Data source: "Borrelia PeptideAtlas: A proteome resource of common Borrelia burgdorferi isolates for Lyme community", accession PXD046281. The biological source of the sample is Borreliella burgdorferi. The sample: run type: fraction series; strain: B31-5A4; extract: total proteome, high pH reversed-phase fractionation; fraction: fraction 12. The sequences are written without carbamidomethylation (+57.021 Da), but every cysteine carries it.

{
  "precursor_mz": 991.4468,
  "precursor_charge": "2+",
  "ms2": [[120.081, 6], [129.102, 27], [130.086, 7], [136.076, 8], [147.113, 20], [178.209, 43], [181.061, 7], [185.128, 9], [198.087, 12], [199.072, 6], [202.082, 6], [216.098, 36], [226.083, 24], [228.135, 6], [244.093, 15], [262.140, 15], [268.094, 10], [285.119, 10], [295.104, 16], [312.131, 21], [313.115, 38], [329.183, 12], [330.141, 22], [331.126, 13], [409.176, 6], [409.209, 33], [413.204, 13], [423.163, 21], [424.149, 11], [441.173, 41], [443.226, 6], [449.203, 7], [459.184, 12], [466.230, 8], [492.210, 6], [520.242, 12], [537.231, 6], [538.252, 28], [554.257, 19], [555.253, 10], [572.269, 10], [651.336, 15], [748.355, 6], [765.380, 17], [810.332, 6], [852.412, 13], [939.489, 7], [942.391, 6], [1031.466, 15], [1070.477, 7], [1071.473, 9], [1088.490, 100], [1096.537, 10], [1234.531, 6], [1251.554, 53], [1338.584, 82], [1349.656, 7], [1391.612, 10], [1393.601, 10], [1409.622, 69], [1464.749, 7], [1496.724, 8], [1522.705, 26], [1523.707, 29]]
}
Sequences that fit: unassigned